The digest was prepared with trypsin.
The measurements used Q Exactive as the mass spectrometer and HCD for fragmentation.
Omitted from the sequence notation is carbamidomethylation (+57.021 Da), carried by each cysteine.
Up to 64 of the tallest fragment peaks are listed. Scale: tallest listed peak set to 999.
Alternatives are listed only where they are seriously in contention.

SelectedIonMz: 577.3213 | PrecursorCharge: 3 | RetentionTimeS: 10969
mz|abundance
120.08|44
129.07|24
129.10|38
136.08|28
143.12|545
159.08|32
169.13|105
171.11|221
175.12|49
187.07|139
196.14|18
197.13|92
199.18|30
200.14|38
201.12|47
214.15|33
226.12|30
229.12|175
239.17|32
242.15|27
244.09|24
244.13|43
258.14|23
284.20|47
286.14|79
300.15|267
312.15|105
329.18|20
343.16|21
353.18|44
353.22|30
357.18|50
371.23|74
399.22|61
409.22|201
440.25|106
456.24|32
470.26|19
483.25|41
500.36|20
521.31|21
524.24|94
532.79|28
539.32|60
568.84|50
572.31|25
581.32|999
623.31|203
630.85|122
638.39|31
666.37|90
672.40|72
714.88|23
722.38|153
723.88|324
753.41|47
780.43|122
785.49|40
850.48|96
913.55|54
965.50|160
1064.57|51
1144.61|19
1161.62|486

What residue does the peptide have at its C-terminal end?
That is arginine (R).

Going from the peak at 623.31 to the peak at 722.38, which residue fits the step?
Peak-to-peak difference 99.07; matches valine (V), residue mass 99.07.

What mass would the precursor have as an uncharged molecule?
1728.942 Da, calculated as (m/z − 1.00728) × 3.

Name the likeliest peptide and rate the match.
GLIDAVPVDKVVDFSR
ID confidence: near certain, 99%
Alternative assignments: none close

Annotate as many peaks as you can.
120.08 (imm. F) | 143.12 (a2) | 159.08 (internal-DA-CO) | 169.13 (internal-VP-CO) | 171.11 (b2) | 175.12 (y1) | 187.07 (internal-DA) | 197.13 (internal-VP) | 201.12 (internal-ID-CO) | 229.12 (internal-ID) | 244.13 (internal-DK) | 284.20 (b3) | 286.14 (internal-DAV) | 300.15 (internal-IDA) | 312.15 (internal-PVD) | 353.18 (y6-NH3++) | 371.23 (a4) | 399.22 (b4) | 409.22 (y3) | 440.25 (internal-PVDK) | 470.26 (b5) | 483.25 (y8++) | 524.24 (y4) | 532.79 (y9++) | 539.32 (internal-PVDKV) | 572.31 (y10-H2O++) | 581.32 (y10++) | 623.31 (y5) | 630.85 (y11++) | 638.39 (internal-PVDKVV) | 714.88 (y13-H2O++) | 722.38 (y6) | 723.88 (y13++) | 780.43 (y14++) | 850.48 (y7) | 965.50 (y8) | 1064.57 (y9) | 1144.61 (y10-NH3) | 1161.62 (y10)
Probably co-isolated: QIQIGDLVLR (2+), giving 242.15 (b2) | 500.36 (y4) | 672.40 (y6) | 785.49 (y7) | 913.55 (y8)